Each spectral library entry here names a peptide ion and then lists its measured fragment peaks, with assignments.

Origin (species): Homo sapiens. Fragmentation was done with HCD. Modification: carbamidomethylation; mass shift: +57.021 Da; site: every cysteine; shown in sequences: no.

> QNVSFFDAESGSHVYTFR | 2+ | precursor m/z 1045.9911
120.082 -> 12 Imm-F
175.120 -> 31 y1
225.100 -> 32 b2-H2O
226.084 -> 26 b2-NH3
243.110 -> 55 b2
297.158 -> 16
315.042 -> 11
322.189 -> 15 y2
324.169 -> 12 b3-H2O
325.153 -> 29 b3-NH3
342.180 -> 38 b3
376.152 -> 13
390.212 -> 65
394.174 -> 57
412.186 -> 15 b4-NH3
423.237 -> 32 y3
489.279 -> 13
541.248 -> 12
586.304 -> 55 y4
685.366 -> 16 y5
707.351 -> 28
823.438 -> 14
875.403 -> 15 y15^2
875.905 -> 25 y15^2 M+1
909.455 -> 13 y7
966.484 -> 33 y8
967.472 -> 22
1028.956 -> 11
1029.473 -> 12
1036.983 -> 44 p-H2O^2
1037.483 -> 100 p-NH3^2
1053.526 -> 56 y9
1182.568 -> 40 y10
1253.592 -> 61 y11
1368.636 -> 78 y12
1515.715 -> 58 y13
1517.715 -> 13
1662.746 -> 14 y14
1749.804 -> 14 y15
1750.796 -> 29
Probability: 99%